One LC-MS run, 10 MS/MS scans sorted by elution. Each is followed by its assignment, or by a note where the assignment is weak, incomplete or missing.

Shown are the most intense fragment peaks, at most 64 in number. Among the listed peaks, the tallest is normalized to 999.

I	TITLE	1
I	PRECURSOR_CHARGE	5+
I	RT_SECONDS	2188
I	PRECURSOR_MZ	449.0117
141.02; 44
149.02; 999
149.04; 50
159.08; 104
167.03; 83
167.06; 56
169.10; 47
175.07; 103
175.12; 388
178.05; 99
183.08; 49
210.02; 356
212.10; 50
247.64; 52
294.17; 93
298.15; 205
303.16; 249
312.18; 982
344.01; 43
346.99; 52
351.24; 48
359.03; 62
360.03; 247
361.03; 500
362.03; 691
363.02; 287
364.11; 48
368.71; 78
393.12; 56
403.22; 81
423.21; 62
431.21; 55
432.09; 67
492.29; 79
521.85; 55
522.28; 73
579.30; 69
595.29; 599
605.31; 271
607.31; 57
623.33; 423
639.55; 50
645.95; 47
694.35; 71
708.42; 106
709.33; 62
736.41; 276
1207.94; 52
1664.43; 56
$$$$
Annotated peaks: 159.08 internal-AS | 169.10 internal-PA | 175.12 y1 | 212.10 internal-NP | 294.17 b2 | 298.15 y5++ | 303.16 b5-H2O++ | 312.18 y2 | 368.71 b6++ | 423.21 b3 | 522.28 b4 | 595.29 y5 | 605.31 b5-H2O | 623.33 b5 | 708.42 a6 | 709.33 y6 | 736.41 b6
Candidate sequences:
1. RHEVTIC[+57.0215]NYEASANPADHR isolated at M+1: near certain, 99%
Elemental formula: C92H142N32O32S; Share of listed intensity explained: 47%; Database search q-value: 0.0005

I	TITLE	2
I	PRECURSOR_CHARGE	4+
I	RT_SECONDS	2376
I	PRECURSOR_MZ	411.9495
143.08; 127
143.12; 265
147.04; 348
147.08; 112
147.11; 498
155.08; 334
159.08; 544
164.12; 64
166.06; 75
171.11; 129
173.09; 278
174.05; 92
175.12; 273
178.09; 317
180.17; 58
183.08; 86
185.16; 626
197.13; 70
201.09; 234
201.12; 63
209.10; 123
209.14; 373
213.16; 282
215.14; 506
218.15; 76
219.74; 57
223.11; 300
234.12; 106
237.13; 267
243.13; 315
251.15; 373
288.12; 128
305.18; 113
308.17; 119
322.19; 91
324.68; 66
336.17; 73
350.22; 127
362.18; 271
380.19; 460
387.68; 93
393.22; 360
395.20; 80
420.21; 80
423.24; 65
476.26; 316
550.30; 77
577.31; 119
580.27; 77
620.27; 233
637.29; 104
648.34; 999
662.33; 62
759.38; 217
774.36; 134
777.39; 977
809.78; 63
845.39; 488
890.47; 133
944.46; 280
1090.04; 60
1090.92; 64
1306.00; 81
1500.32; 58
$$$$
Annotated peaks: 147.11 y1 | 201.12 y2-NH3 | 218.15 y2 | 223.11 a2 | 305.18 y3 | 387.68 y6++ | 620.27 y5-NH3 | 637.29 y5 | 662.33 y11++ | 774.36 y6 | 845.39 y7 | 944.46 y8
Candidate sequences:
1. YSAELHVAHW[+31.9898]NSAK: very likely, 90%
Elemental formula: C73H105N21O23; Share of listed intensity explained: 17%; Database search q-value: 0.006

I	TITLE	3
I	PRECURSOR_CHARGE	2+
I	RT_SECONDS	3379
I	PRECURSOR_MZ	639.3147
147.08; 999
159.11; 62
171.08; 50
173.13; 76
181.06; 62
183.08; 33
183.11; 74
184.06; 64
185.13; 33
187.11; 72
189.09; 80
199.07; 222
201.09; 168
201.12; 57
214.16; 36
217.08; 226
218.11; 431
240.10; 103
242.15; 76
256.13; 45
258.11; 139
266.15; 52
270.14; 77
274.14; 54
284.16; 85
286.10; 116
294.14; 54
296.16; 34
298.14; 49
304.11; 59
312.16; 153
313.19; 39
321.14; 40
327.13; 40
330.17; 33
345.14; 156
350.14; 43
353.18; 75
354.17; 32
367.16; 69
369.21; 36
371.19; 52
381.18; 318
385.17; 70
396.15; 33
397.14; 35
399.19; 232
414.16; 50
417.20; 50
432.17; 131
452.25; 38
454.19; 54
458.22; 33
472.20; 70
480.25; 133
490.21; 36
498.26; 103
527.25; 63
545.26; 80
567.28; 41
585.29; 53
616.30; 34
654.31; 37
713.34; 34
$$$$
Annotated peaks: 147.08 y1 | 159.11 internal-SV-CO | 173.13 internal-SI-CO | 183.11 internal-SI-H2O | 185.13 internal-LA | 187.11 internal-SV | 189.09 a2 | 199.07 b2-H2O | 201.09 y2-NH3 | 201.12 internal-SI | 214.16 internal-QL-CO | 217.08 b2 | 218.11 y2 | 240.10 internal-EQ-H2O | 242.15 internal-QL | 256.13 internal-SVS-H2O | 258.11 internal-EQ | 274.14 internal-SVS | 286.10 internal-SSE-H2O | 304.11 internal-SSE | 312.16 b3-H2O | 313.19 y3-H2O | 327.13 internal-SEQ-H2O | 330.17 b3 | 345.14 internal-SEQ | 353.18 internal-EQL-H2O | 371.19 internal-EQL | 399.19 b4-H2O | 417.20 b4 | 432.17 internal-SSEQ | 458.22 internal-SEQL | 498.26 b5-H2O | 585.29 b6-H2O
Candidate sequences:
1. ESISVSSEQLAQ: very likely, 85%
2. none of these: long shot, 15%
Elemental formula: C52H88N14O23; Share of listed intensity explained: 69%; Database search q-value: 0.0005

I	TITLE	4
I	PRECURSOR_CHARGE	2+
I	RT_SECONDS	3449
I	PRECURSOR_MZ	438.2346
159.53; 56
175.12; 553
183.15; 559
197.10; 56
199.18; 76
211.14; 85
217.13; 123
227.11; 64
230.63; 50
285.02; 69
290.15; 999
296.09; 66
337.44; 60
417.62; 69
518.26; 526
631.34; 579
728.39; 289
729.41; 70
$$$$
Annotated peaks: 175.12 y1 | 183.15 internal-PI-CO | 211.14 internal-PI | 217.13 a2 | 290.15 y2 | 518.26 y4 | 631.34 y5 | 728.39 y6
Candidate sequences:
1. FPIIDDR: near certain, 99%
Elemental formula: C40H62N10O12; Share of listed intensity explained: 85%; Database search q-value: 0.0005

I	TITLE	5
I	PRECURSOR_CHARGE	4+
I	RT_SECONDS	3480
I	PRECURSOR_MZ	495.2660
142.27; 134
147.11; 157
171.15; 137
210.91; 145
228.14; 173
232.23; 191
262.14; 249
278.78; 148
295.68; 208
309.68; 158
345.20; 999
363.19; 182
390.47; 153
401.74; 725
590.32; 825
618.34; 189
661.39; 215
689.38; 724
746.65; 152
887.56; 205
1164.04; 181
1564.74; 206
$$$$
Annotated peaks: 147.11 y1 | 228.14 internal-QV | 345.20 b7++ | 401.74 y7++ | 590.32 y5 | 689.38 b7
Candidate sequences:
1. PGVAHQVVEQMVISDQIK: toss-up, 60%
2. none of these: toss-up, 40%

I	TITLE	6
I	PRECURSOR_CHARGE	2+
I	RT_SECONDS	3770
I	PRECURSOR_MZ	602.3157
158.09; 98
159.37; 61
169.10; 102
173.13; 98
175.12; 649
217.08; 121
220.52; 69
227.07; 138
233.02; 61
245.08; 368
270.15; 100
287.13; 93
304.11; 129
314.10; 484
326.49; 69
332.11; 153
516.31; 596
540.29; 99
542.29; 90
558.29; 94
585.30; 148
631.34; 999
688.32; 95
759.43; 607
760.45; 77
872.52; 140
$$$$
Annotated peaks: 158.09 y1-NH3 | 175.12 y1 | 217.08 a2 | 227.07 b2-H2O | 245.08 b2 | 287.13 y2-NH3 | 304.11 a3 | 314.10 b3-H2O | 332.11 b3 | 516.31 y4 | 631.34 y5 | 688.32 b6 | 759.43 y6 | 872.52 y7
Candidate sequences:
1. [+27.9949]-SESLKDVLER: very likely, 90%
Elemental formula: C50H86N14O20; Share of listed intensity explained: 81%; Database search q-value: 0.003

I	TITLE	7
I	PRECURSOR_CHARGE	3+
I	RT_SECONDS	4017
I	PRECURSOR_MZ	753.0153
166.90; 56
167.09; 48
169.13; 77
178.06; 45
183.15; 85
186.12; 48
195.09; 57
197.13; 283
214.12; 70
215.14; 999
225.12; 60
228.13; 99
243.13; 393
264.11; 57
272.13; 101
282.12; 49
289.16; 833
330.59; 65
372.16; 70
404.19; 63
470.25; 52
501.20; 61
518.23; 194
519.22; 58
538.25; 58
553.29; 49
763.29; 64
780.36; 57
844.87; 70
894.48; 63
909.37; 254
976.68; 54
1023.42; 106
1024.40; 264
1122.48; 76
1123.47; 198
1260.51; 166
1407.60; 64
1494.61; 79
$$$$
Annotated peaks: 167.09 internal-GH-CO | 186.12 internal-NV-CO | 195.09 internal-GH | 214.12 internal-NV | 215.14 a2 | 225.12 b2-H2O | 228.13 internal-IN | 243.13 b2 | 264.11 internal-GHS-H2O | 272.13 y2-NH3 | 282.12 internal-GHS | 289.16 y2 | 372.16 internal-HSF | 404.19 y3 | 470.25 b4 | 501.20 y4-NH3 | 518.23 y4 | 909.37 y7 | 1024.40 y8 | 1123.47 y9 | 1260.51 y10 | 1407.60 y11 | 1494.61 y12
Candidate sequences:
1. EIINVGHSFHVN[+0.9840]FEDNDNR: very likely, 90%
Elemental formula: C97H141N29O34; Share of listed intensity explained: 77%; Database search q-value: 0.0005

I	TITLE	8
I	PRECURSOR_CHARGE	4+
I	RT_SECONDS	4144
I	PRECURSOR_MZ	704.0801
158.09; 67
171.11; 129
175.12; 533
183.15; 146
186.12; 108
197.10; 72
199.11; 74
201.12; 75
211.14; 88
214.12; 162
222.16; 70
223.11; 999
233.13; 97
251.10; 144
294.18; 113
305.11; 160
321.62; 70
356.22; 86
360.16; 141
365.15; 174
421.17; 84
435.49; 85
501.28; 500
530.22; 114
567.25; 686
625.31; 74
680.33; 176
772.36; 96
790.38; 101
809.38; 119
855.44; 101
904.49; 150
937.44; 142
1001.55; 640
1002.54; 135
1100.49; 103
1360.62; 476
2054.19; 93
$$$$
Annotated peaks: 158.09 y1-NH3 | 171.11 internal-TP-CO | 175.12 y1 | 183.15 internal-PI-CO | 186.12 internal-NV-CO | 199.11 internal-TP | 201.12 internal-VT | 211.14 internal-PI | 214.12 internal-NV | 223.11 a2 | 251.10 b2 | 365.15 b3 | 421.17 internal-YQE | 567.25 y4 | 680.33 y5 | 809.38 y6 | 937.44 y7 | 1100.49 y8 | 1360.62 y10
Candidate sequences:
1. SYNVTPPPIEESHPYYQEIYNDR isolated at M+2: very likely, 90%
Elemental formula: C127H179N31O42; Share of listed intensity explained: 61%; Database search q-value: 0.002

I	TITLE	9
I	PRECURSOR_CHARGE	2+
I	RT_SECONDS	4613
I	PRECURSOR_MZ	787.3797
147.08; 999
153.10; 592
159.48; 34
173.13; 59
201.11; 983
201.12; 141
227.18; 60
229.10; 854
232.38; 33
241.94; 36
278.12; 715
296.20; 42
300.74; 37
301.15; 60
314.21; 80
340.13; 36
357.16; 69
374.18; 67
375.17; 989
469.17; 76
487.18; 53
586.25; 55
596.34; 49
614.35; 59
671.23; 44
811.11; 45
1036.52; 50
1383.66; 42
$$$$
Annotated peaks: 147.08 y1 | 173.13 a2 | 201.11 internal-PM-CO | 201.12 b2 | 227.18 internal-LL | 229.10 internal-PM | 278.12 y2 | 296.20 b3-H2O | 301.15 internal-SNV | 314.21 b3 | 357.16 y3-H2O | 375.17 y3 | 596.34 b6-H2O | 614.35 b6
Candidate sequences:
1. SLLSNVEGDNAVPMQ: very likely, 90%
Elemental formula: C65H108N18O25S; Share of listed intensity explained: 81%; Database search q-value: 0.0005

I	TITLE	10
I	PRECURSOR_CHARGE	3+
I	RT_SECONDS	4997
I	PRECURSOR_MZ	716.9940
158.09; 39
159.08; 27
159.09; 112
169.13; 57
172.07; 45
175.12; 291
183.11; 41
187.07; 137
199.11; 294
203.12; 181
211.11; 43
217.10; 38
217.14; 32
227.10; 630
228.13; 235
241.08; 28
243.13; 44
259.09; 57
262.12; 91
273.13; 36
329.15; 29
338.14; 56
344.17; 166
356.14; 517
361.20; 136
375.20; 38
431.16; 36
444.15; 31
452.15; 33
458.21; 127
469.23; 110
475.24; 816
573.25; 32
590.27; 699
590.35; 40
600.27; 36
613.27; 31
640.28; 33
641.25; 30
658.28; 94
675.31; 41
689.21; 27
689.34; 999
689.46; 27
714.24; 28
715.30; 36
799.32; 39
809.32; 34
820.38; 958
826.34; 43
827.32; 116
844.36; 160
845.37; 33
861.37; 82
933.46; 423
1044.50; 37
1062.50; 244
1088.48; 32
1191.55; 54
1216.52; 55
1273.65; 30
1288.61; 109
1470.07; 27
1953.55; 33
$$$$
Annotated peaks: 158.09 y1-NH3 | 159.08 internal-GE-CO | 159.09 imm W | 172.07 internal-NG | 175.12 y1 | 187.07 internal-GE | 199.11 internal-EP-CO | 211.11 b2-NH3 | 227.10 internal-EP | 228.13 b2 | 241.08 internal-EE-H2O | 243.13 internal-EL | 259.09 internal-EE | 262.12 internal-NF | 329.15 internal-VDN | 338.14 internal-EPE-H2O | 344.17 y2-NH3 | 356.14 internal-EPE | 361.20 y2 | 375.20 b3 | 458.21 y3-NH3 | 469.23 internal-PEEL | 475.24 y3 | 573.25 y4-NH3 | 590.27 y4 | 658.28 b6-NH3 | 675.31 b6 | 689.34 y5 | 715.30 b7-NH3 | 820.38 y6 | 844.36 b8-NH3 | 861.37 b8 | 933.46 y7 | 1044.50 y8-H2O | 1062.50 y8 | 1191.55 y9 | 1216.52 b11 | 1288.61 y10
Candidate sequences:
1. LNFNGEGEPEELMVDNWR: near certain, 99%
Elemental formula: C93H137N25O32S; Share of listed intensity explained: 88%; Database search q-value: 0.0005

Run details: The sample was obtained from Homo sapiens. The protease here was trypsin. Instrument: Q Exactive, HCD.